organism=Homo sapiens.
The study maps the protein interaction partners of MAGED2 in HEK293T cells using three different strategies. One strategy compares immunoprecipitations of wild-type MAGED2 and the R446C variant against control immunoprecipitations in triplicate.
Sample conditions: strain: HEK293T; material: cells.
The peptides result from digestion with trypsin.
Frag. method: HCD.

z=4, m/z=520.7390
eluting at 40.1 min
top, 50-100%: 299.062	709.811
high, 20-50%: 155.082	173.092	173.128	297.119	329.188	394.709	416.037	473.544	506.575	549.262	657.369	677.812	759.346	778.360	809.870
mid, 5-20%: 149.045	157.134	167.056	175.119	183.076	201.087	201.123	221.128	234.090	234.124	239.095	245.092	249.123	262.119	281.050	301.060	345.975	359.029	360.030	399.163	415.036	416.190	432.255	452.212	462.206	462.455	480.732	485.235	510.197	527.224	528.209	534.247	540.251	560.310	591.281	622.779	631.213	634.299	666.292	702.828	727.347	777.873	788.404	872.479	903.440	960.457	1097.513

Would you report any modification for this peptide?
Yes, report oxidation on M9.

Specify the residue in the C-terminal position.
Arginine, R.

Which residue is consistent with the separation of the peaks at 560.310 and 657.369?
The interval measures 97.059 and matches proline (P), residue mass 97.053.

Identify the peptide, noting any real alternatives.
EANFTVSSM(ox)HGDMPQKER
ID confidence: 0.99
Runners-up: none found

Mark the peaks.
173.092 (a2), 173.128 (internal-TV-CO), 175.119 (y1), 183.076 (b2-H2O), 201.087 (b2), 201.123 (internal-TV), 221.128 (internal-FT-CO), 234.124 (internal-NF-CO), 249.123 (internal-FT), 262.119 (internal-NF), 297.119 (b3-H2O), 329.188 (y5^2), 394.709 (y6^2), 432.255 (y3), 473.544 (y12^3), 480.732 (y8^2), 540.251 (y14^3), 549.262 (y9^2), 560.310 (y4), 622.779 (y10^2), 634.299 (y11-CH4SO^2), 657.369 (y5), 666.292 (y11^2), 677.812 (y12-CH4SO^2), 709.811 (y12^2), 727.347 (y13-CH4SO^2), 759.346 (y13^2), 777.873 (y14-CH4SO^2), 788.404 (y6), 809.870 (y14^2), 903.440 (y7), 960.457 (y8), 1097.513 (y9)

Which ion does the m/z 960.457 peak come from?
m/z 960.457 is identified as y8, representing the last 8 residues (GDMPQKER), charge 1+.

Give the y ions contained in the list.
y1, y3, y4, y5, y6, y7, y8, y9, y10, y11, y12, y13 and y14.

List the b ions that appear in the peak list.
b2.

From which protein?
Eukaryotic initiation factor 4A-III (EIF4A3, P38919), residues 299 to 316.